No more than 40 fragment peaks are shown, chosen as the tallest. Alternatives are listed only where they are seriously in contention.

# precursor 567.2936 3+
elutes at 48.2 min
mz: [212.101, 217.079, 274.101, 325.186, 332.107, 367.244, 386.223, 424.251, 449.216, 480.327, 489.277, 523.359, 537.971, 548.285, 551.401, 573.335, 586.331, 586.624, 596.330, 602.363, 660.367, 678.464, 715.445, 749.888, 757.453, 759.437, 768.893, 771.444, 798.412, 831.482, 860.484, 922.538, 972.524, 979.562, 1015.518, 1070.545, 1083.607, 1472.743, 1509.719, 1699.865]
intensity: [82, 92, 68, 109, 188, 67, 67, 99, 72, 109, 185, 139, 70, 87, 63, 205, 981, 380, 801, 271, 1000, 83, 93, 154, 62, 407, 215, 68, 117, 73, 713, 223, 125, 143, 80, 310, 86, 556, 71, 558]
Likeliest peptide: NINEEKPDLVVMGNK, probability 0.90
Mods: none
Precursor mass error: -1.2 ppm
Explained intensity: 16%
Backbone bonds with an ion: 4 of 14
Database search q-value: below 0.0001
Protein match: UspA family nucleotide-binding protein (CPM_1833, A0A1N5WM63)
Taxon: Cuniculiplasma divulgatum
Measured neutral mass: 1698.859 Da
Fragment ions: y4 = 449.216 | y5 = 548.285 | y9 = 972.524 | y13 = 1472.743 | y10-NH3 = 1083.607 | parent = 1699.865

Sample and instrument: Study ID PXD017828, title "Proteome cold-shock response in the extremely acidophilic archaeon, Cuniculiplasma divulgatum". The sample analysed here came from Cuniculiplasma divulgatum. Cells bead-beaten in ammonium bicarbonate with protease inhibitors; RapiGest denaturation, DTT/iodoacetamide, overnight trypsin digestion; glycophosphorylase B standard spiked; nanoACQUITY UPLC with SYNAPT G2-Si label-free quantification. Experimental condition: strain: S5 (JCM 30642T); material: cells; medium: modified DSMZ medium 88. The digest was prepared with trypsin.